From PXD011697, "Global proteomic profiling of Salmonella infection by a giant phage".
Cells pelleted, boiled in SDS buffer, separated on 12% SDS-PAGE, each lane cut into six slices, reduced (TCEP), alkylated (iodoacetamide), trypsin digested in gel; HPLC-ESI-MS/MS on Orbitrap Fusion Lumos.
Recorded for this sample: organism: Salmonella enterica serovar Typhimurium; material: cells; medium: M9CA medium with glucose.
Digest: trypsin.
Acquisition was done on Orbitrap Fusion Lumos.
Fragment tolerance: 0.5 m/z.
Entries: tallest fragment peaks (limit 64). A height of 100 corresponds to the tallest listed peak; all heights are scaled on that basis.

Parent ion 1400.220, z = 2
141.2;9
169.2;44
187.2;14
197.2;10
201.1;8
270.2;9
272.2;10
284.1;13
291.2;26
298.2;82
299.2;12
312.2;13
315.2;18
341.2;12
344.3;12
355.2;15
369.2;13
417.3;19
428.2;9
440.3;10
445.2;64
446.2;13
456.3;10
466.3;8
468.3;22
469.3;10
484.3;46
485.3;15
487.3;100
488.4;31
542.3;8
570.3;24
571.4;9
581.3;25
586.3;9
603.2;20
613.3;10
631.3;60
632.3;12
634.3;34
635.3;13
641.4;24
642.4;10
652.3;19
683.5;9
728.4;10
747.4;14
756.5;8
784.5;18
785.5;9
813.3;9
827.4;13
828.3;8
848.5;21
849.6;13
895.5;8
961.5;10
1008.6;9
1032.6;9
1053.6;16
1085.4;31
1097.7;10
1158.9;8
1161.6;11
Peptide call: GEPAEFPVNGVIAGWIEALTLM(ox)PVGSK at M+1
Match confidence: 30%
Close rivals: GEPAEFPVN(deam)GVIAGWIEALTLM(ox)PVGSK [25%]
Either deamidation, or the instrument picked a heavier isotope.
Precursor neutral mass: 2798.425 Da (M+1 peak)
Identified fragments (first sequence):
291.2 → y_3
487.3 → y_5
634.3 → y_6
747.4 → y_7
848.5 → y_8
961.5 → y_9
1032.6 → y_10
1161.6 → y_11
187.2 → b_2
284.1 → b_3
355.2 → b_4
484.3 → b_5
631.3 → b_6
728.4 → b_7
827.4 → b_8
1097.7 → b_11
169.2 → b_2-H2O
466.3 → b_5-H2O
613.3 → b_6-H2O
456.3 → a_5
603.2 → a_6
485.3 → b_5 isotope
488.4 → y_5 isotope
632.3 → b_6 isotope
635.3 → y_6 isotope
828.3 → b_8 isotope
849.6 → y_8 isotope